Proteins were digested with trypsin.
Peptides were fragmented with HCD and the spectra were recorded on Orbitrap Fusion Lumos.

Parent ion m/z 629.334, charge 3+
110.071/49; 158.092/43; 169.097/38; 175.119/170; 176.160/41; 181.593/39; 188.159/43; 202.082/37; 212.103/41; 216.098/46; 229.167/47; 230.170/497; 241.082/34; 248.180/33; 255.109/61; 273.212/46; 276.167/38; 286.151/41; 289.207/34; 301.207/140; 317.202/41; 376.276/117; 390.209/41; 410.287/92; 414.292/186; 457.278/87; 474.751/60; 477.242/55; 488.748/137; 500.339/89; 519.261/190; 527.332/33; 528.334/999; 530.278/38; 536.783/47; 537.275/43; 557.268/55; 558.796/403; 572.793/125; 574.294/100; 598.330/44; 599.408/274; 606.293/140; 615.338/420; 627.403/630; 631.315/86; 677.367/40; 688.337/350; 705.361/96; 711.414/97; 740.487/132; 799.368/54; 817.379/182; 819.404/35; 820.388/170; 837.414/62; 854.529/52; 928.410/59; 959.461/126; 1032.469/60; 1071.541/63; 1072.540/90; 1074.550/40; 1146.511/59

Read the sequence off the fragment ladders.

For precursor m/z 629.334 and charge 3+: neutral mass 1884.980 Da.

y ions in order from the C-terminus, measured from water plus a proton (19.018):
y1 175.119: +156.101 = R
y3 390.209: +215.090 = a gap that may be N + T, or Q + S (this step gives no order)
y4 477.242: +87.033 = S
y5 574.294: +97.052 = P
y6 631.315: +57.021 = G
y7 688.337: +57.022 = G
y8 817.379: +129.042 = E
y10 1032.469: +215.090 = a gap that may be N + T, or Q + S (this step gives no order)
y11 1146.511: +114.042 = N
Delta (MH+ - last y): 739.48 = an unresolved gap

With a proton (1.007) as the starting point, the b ladder from the N-terminus reads:
b1 301.207: +300.200 = A with the terminal +229.16
b2 414.292: +113.085 = L/I
b3 528.334: +114.042 = N
b4 627.403: +99.069 = V
b5 740.487: +113.084 = L/I
b6 854.529: +114.042 = N

What the steps support is (tmt)-ALNVLN{215.090}EGGPS{215.090}R; they leave the rest open. Any L could be I.

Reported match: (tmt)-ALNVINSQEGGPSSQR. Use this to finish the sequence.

The gap of 215.090 is SQ, calculated 215.091.
The gap of 215.090 is SQ, calculated 215.091.
The whole peptide comes to 1884.986 Da, against 1884.980 measured.

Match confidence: high, 99%
Peak labels: y1 175.12, y3 390.21, y4 477.24, y5 574.29, y6 631.32, y7 688.34, y8 817.38, y10 1032.47, y11 1146.51, b1 301.21, b2 414.29, b3 528.33, b4 627.40, b5 740.49, b6 854.53, y1-NH3 158.09, y2-NH3 286.15, y5-NH3 557.27, y8-H2O 799.37, y9-NH3 928.41, a1 273.21, a3 500.34, a4 599.41, int(NS) 202.08, int(GGP) 212.10, int(SQ) 216.10, cleaved tag 230.17